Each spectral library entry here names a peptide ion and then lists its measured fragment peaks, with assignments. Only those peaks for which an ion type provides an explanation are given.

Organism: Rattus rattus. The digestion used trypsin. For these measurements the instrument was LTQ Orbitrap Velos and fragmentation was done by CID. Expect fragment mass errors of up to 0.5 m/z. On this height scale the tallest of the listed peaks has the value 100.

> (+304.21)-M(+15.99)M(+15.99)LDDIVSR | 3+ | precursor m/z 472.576
175.1 3 = y1
226.7 11 = b1^2
262.2 21 = y2
295.1 2 = y5^2
300.3 60 = b2^2
356.9 11 = b3^2
361.3 100 = y3
362.3 13 = y3 isotope
409.4 5 = y7^2
414.4 31 = b4^2
482.9 21 = y8^2
519.3 6 = b6-H2O^2
528.4 30 = b6^2
577.9 12 = b7^2
589.3 58 = y5
590.4 13 = y5 isotope
599.3 59 = b2
600.3 11 = b2 isotope
704.4 74 = y6
705.4 22 = y6 isotope
712.5 6 = b3
817.5 6 = y7
818.5 3 = y7 isotope
827.5 6 = b4
942.5 28 = b5
943.5 9 = b5 isotope
964.5 5 = y8
1055.6 3 = b6
P(correct): 99%

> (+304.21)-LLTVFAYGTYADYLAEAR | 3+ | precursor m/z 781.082
246.1 24 = y2
375.3 45 = y3
439.9 19 = b5^2
446.2 54 = y4
447.3 12 = y4 isotope
559.4 34 = y5
560.4 13 = y5 isotope
627.1 26 = b9-H2O^2
632.5 13 = b3
635.8 19 = b9^2
708.7 75 = b10-H2O^2
722.4 29 = y6
731.5 45 = b4
732.7 22 = b4 isotope
753.2 14 = b11^2
837.5 54 = y7
838.5 31 = y7 isotope
878.6 29 = b5
879.8 17 = b5 isotope
891.9 28 = b13^2
908.5 100 = y8
909.5 55 = y8 isotope
949.0 82 = b14^2
949.7 96 = b6
950.7 44 = b6 isotope
984.5 84 = b15^2
1048.9 31 = b16^2
1071.6 21 = y9
1072.5 13 = y9 isotope
1084.5 31 = b17^2
1112.7 27 = b7
1169.8 13 = b8
1229.5 16 = y11
1230.5 15 = y11 isotope
1252.7 13 = b9-H2O
P(correct): 99%